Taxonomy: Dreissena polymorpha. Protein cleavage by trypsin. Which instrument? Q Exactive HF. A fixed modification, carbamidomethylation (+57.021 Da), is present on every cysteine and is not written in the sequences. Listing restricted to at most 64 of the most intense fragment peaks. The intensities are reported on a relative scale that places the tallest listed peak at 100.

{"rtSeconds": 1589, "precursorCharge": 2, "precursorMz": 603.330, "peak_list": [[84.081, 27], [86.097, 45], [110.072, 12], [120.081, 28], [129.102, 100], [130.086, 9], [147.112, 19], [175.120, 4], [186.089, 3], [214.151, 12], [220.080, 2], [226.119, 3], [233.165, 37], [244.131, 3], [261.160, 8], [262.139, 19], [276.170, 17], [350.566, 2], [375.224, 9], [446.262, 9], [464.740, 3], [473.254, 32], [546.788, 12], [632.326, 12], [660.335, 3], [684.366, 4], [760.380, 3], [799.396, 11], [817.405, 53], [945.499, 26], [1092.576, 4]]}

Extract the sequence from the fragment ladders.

A neutral mass of 1204.645 Da follows from the precursor at m/z 603.330 with charge 2+.

Stepping through the y ions from the C-terminus, beginning from water plus a proton (19.018):
y1 147.112: +128.094 = K
y2 262.139: +115.027 = D
y3 375.224: +113.085 = L/I
y4 446.262: +71.038 = A
y 632.326: +186.064 = a gap (could be W, or A + D, or E + G, in either order)
y 760.380: +128.054 = Q
y 817.405: +57.025 = G
y 945.499: +128.094 = K
y 1092.576: +147.077 = F
Between the last y ion and the whole peptide (MH+): 113.08 = L/I

Result: LFKGQ[186.064]ALDK, incomplete where a mass is shown. Mass does not tell L from I, so L stands for either.

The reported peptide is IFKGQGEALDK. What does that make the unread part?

GE weighs 186.064, for the gap of 186.064.
The peptide's calculated mass is 1204.645 Da.

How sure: confident, 99%
Matched peaks:
mz,ion
147.112,y1
262.139,y2
375.224,y3
446.262,y4
632.326,y6
760.380,y7
817.405,y8
945.499,y9
473.254,y9^2
1092.576,y10
546.788,y10^2
261.160,b2
129.102,y1-H2O
130.086,y1-NH3
244.131,y2-H2O
799.396,y8-H2O
464.740,y9-NH3^2
233.165,a2
186.089,internal-GQ
276.170,internal-FK
84.081,imm(K-NH3)
86.097,imm(L/I)
120.081,imm(F)